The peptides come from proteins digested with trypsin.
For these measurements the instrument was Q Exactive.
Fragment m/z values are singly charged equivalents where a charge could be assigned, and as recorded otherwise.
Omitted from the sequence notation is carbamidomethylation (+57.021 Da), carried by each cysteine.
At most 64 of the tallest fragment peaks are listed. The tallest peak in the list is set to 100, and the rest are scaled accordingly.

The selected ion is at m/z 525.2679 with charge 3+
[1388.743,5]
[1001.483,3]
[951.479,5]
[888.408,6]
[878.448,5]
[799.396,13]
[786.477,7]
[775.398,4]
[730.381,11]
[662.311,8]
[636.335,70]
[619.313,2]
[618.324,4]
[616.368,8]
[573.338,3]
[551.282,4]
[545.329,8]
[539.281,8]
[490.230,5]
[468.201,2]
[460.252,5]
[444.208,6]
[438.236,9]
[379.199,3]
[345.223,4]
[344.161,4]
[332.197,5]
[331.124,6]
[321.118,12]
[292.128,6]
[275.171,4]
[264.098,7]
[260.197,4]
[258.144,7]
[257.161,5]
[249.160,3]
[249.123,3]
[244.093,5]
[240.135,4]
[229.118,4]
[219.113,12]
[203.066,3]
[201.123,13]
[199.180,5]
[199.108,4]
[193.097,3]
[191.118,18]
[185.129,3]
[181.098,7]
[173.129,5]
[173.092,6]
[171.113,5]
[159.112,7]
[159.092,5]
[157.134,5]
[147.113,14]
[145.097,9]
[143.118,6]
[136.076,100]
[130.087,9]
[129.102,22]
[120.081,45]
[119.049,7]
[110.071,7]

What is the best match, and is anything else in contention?
* AFISDQLYPTYQK	firm

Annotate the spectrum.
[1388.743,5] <?>
[1001.483,3] <?>
[951.479,5] <?>
[888.408,6] <?>
[878.448,5] <?>
[799.396,13] <y6>
[786.477,7] <?>
[775.398,4] <b7>
[730.381,11] <?>
[662.311,8] <b6>
[636.335,70] <y5>
[619.313,2] <y5-NH3>
[618.324,4] <y5-H2O>
[616.368,8] <?>
[573.338,3] <?>
[551.282,4] <?>
[545.329,8] <?>
[539.281,8] <y4>
[490.230,5] <internal PTYQ>
[468.201,2] <?>
[460.252,5] <?>
[444.208,6] <internal ISDQ>
[438.236,9] <y3>
[379.199,3] <?>
[345.223,4] <?>
[344.161,4] <?>
[332.197,5] <b3>
[331.124,6] <internal SDQ>
[321.118,12] <?>
[292.128,6] <internal YQ>
[275.171,4] <y2>
[264.098,7] <?>
[260.197,4] <?>
[258.144,7] <y2-NH3>
[257.161,5] <y2-H2O>
[249.160,3] <?>
[249.123,3] <?>
[244.093,5] <internal DQ>
[240.135,4] <?>
[229.118,4] <?>
[219.113,12] <b2>
[203.066,3] <internal SD>
[201.123,13] <internal IS>
[199.180,5] <?>
[199.108,4] <internal PT>
[193.097,3] <?>
[191.118,18] <a2>
[185.129,3] <?>
[181.098,7] <internal PT-H2O>
[173.129,5] <internal IS-CO>
[173.092,6] <?>
[171.113,5] <internal PT-CO>
[159.112,7] <?>
[159.092,5] <?>
[157.134,5] <?>
[147.113,14] <y1>
[145.097,9] <?>
[143.118,6] <?>
[136.076,100] <imm Y>
[130.087,9] <y1-NH3>
[129.102,22] <y1-H2O>
[120.081,45] <imm F>
[119.049,7] <?>
[110.071,7] <?>

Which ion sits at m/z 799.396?
What appears at m/z 799.396 is y6, namely the last 6 residues (YPTYQK), charge 1+.

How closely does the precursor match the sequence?
Referenced to the computed m/z of 525.2681, the error is -0.3 ppm.

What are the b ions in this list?
b2, b3, b6 and b7.

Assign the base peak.
m/z 136.076: imm Y, the immonium ion of tyrosine.